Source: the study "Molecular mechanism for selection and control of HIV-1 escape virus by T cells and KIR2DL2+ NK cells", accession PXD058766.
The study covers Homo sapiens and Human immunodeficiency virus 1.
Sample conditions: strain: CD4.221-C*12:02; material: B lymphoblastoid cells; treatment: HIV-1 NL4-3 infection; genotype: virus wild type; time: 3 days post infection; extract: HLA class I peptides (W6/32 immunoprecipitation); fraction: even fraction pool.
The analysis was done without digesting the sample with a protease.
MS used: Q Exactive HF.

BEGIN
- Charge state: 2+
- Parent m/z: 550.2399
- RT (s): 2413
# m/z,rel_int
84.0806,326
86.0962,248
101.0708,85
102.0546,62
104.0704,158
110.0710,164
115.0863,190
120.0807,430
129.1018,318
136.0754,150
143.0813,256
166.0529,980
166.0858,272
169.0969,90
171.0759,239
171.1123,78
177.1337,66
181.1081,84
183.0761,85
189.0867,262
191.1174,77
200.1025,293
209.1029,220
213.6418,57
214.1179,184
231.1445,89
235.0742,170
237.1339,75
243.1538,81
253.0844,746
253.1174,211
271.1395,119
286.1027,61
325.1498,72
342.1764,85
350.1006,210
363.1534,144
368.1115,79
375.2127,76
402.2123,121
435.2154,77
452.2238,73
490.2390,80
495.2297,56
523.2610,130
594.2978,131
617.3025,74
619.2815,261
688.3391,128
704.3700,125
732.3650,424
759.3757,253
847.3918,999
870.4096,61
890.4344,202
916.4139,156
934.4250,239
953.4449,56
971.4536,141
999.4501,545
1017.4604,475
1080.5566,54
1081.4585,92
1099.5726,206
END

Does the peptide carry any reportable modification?
Yes, oxidation on M9.

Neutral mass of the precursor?
Neutral mass = 2 × (m/z − 1.00728) = 1098.465 Da.

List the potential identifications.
{"FARDELDSM[Oxidation]": "confident"}

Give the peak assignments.
- 86.10: immonium L/I
- 102.05: immonium E
- 120.08: immonium F
- 166.05: y1
- 189.09: y2-CH4SO
- 191.12: a2
- 235.07: y2-H2O
- 253.08: y2
- 350.10: y3-H2O
- 368.11: y3
- 375.21: b3
- 490.24: b4
- 619.28: b5
- 704.37: a6
- 732.37: b6
- 847.39: b7
- 916.41: b8-H2O
- 934.43: b8

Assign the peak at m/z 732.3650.
Peak at m/z 732.3650, assigned b6: the first 6 residues (FARDEL), charge 1+.